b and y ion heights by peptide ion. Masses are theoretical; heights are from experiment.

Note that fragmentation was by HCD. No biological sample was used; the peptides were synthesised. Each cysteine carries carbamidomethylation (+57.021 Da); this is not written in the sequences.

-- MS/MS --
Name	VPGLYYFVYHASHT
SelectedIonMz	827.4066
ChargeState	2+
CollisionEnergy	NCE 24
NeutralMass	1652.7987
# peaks
197.128 | 8 "b_2+"
254.150 | 8 "b_3+"
257.124 | 14 "y_2+"
344.156 | 10 "y_3+"
367.234 | 18 "b_4+"
415.194 | 10 "y_4+"
530.297 | 16 "b_5+"
552.253 | 12 "y_5+"
644.293 | 4 "y_10++"
655.832 | 2 "b_11++"
693.361 | 10 "b_6+"
699.348 | 2 "b_12++"
700.835 | 3 "y_11++"
715.316 | 19 "y_6+"
729.346 | 11 "y_12++"
767.878 | 25 "b_13++"
777.872 | 100 "y_13++"
814.384 | 12 "y_7+"
840.429 | 11 "b_7+"
939.497 | 6 "b_8+"
961.453 | 18 "y_8+"
1102.561 | 3 "b_9+"
1124.516 | 27 "y_9+"
1239.620 | 5 "b_10+"
1287.579 | 25 "y_10+"
1310.657 | 6 "b_11+"
1397.689 | 7 "b_12+"
1400.663 | 1 "y_11+"
1457.685 | 12 "y_12+"
1554.738 | 1 "y_13+"

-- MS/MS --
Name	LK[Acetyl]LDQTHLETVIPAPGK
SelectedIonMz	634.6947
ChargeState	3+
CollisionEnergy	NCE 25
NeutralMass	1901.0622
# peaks
147.113 | 1 "y_1+"
284.197 | 28 "b_2+"
301.187 | 16 "y_3+"
397.281 | 5 "b_3+"
439.740 | 7 "b_7++"
469.277 | 16 "y_5+"
496.282 | 3 "b_8++"
560.803 | 4 "b_9++"
581.335 | 3 "y_11++"
582.361 | 4 "y_6+"
611.327 | 10 "b_10++"
631.859 | 3 "y_12++"
660.862 | 6 "b_11++"
681.429 | 2 "y_7+"
695.888 | 4 "y_13++"
717.404 | 4 "b_12++"
753.402 | 22 "y_14++"
765.930 | 1 "b_13++"
782.477 | 5 "y_8+"
801.448 | 3 "b_14++"
809.944 | 100 "y_15++"
894.996 | 13 "y_16++"
911.520 | 5 "y_9+"
1024.604 | 4 "y_10+"
1320.716 | 3 "b_11+"
1433.800 | 2 "b_12+"

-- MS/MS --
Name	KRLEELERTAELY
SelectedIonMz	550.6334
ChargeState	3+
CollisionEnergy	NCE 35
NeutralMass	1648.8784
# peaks
182.081 | 33 "y_1+"
295.165 | 3 "y_2+"
527.804 | 2 "b_8++"
613.846 | 8 "b_10++"
656.373 | 4 "b_5+"
678.367 | 100 "b_11++"
734.910 | 21 "b_12++"

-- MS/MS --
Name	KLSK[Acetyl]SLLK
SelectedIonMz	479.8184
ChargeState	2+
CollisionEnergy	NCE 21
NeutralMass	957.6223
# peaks
147.113 | 37 "y_1+"
242.186 | 18 "b_2+"
260.197 | 9 "y_2+"
415.771 | 2 "y_7++"
460.313 | 2 "y_4+"
499.324 | 2 "b_4+"
586.356 | 2 "b_5+"
630.419 | 6 "y_5+"
699.440 | 16 "b_6+"
717.451 | 92 "y_6+"
812.524 | 44 "b_7+"
830.535 | 100 "y_7+"

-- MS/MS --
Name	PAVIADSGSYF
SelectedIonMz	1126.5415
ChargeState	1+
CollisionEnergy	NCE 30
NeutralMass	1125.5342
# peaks
169.097 | 45 "b_2+"
268.166 | 100 "b_3+"
329.150 | 7 "y_2+"
381.250 | 33 "b_4+"
452.287 | 18 "b_5+"
560.235 | 2 "y_5+"
567.314 | 26 "b_6+"
654.346 | 7 "b_7+"
711.367 | 5 "b_8+"
746.299 | 3 "y_7+"
798.399 | 8 "b_9+"
859.383 | 1 "y_8+"
961.463 | 3 "b_10+"

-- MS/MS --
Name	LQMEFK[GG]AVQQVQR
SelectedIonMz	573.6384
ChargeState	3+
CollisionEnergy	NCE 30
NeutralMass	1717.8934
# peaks
175.119 | 19 "y_1+"
242.150 | 73 "b_2+"
303.178 | 24 "y_2+"
329.685 | 4 "y_5++"
373.190 | 6 "b_3+"
379.219 | 3 "y_6++"
402.246 | 26 "y_3+"
446.223 | 1 "b_6++"
502.233 | 6 "b_4+"
530.305 | 57 "y_4+"
535.807 | 16 "y_8++"
609.341 | 35 "y_9++"
649.301 | 5 "b_5+"
658.363 | 100 "y_5+"
673.862 | 9 "y_10++"
739.383 | 39 "y_11++"
757.432 | 48 "y_6+"
803.412 | 5 "y_12++"
828.469 | 75 "y_7+"
891.439 | 3 "b_6+"
962.476 | 8 "b_7+"
1061.545 | 2 "b_8+"
1070.607 | 11 "y_8+"
1217.675 | 6 "y_9+"
1346.718 | 1 "y_10+"

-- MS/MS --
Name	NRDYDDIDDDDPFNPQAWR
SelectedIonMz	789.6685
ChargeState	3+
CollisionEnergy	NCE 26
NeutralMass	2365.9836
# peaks
175.119 | 14 "y_1+"
329.177 | 32 "y_5++"
361.198 | 16 "y_2+"
386.198 | 3 "y_6++"
390.151 | 3 "b_6++"
432.235 | 15 "y_3+"
504.207 | 3 "b_8++"
508.259 | 48 "y_8++"
549.242 | 3 "b_4+"
560.294 | 3 "y_4+"
565.773 | 3 "y_9++"
657.347 | 100 "y_5+"
664.269 | 11 "b_5+"
676.747 | 9 "b_11++"
771.390 | 65 "y_6+"
779.295 | 36 "b_6+"
892.380 | 28 "b_7+"
918.458 | 18 "y_7+"
1003.904 | 3 "b_17++"
1007.406 | 17 "b_8+"
1015.511 | 48 "y_8+"
1122.433 | 3 "b_9+"
1130.538 | 3 "y_9+"
1237.460 | 10 "b_10+"
1245.565 | 3 "y_10+"
1352.487 | 58 "b_11+"
1596.609 | 3 "b_13+"
1710.651 | 4 "b_14+"

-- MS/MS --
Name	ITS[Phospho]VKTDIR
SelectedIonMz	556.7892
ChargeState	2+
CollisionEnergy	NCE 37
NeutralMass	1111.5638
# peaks
175.119 | 11 "y_1+"
215.139 | 3 "b_2+"
288.203 | 100 "y_2+"
316.690 | 3 "y_5++"
366.224 | 1 "y_6++"
403.230 | 3 "y_3+"
504.278 | 20 "y_4+"
632.373 | 17 "y_5+"
731.441 | 18 "y_6+"
825.375 | 1 "b_7+"

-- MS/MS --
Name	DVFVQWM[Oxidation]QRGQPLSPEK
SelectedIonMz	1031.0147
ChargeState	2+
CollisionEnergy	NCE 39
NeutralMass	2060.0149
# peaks
147.113 | 31 "y_1+"
215.103 | 82 "b_2+"
276.155 | 28 "y_2+"
362.171 | 79 "b_3+"
373.208 | 100 "y_3+"
460.240 | 45 "y_4+"
461.239 | 25 "b_4+"
573.324 | 2 "y_5+"
589.298 | 5 "b_5+"
670.377 | 23 "y_6+"
775.377 | 7 "b_6+"
855.457 | 4 "y_8+"
1011.558 | 4 "y_9+"
1139.617 | 6 "y_10+"
1601.789 | 2 "b_13+"

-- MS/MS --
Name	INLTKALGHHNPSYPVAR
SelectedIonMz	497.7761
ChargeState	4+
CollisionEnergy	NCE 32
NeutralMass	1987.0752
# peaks
175.119 | 13 "y_1+"
221.642 | 31 "y_4++"
228.134 | 19 "b_2+"
246.156 | 10 "y_2+"
303.174 | 2 "y_5++"
341.218 | 3 "b_3+"
345.224 | 16 "y_3+"
395.216 | 3 "y_7++"
400.560 | 4 "b_11+++"
432.911 | 2 "b_12+++"
442.277 | 100 "y_4+"
461.921 | 3 "b_13+++"
516.276 | 2 "b_14+++"
520.767 | 4 "y_9++"
543.314 | 2 "b_10++"
549.962 | 2 "y_15+++"
587.657 | 3 "y_16+++"
600.336 | 28 "b_11++"
605.341 | 19 "y_5+"
617.807 | 3 "y_11++"
625.671 | 11 "y_17+++"
648.862 | 2 "b_12++"
674.349 | 5 "y_12++"
692.373 | 20 "y_6+"
709.868 | 10 "y_13++"
773.910 | 7 "b_14++"
789.425 | 15 "y_7+"
824.439 | 5 "y_15++"
903.468 | 4 "y_8+"
948.562 | 2 "b_9+"
1040.527 | 1 "y_9+"
1085.621 | 2 "b_10+"

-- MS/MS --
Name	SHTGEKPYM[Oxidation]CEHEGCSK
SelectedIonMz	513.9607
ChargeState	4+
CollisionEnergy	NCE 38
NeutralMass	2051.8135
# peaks
147.113 | 20 "y_1+"
225.098 | 100 "b_2+"
226.102 | 8 "y_4++"
234.145 | 15 "y_2+"
326.146 | 14 "b_3+"
359.153 | 11 "y_6++"
383.167 | 5 "b_4+"
394.175 | 7 "y_3+"
451.197 | 26 "y_4+"
471.846 | 6 "y_11+++"
503.689 | 6 "y_8++"
512.210 | 8 "b_5+"
577.207 | 9 "y_9++"
580.240 | 25 "y_5+"
640.305 | 4 "b_6+"
658.739 | 11 "y_10++"
707.265 | 18 "y_11++"
717.298 | 18 "y_6+"
846.341 | 7 "y_7+"
1006.372 | 14 "y_8+"
1153.407 | 5 "y_9+"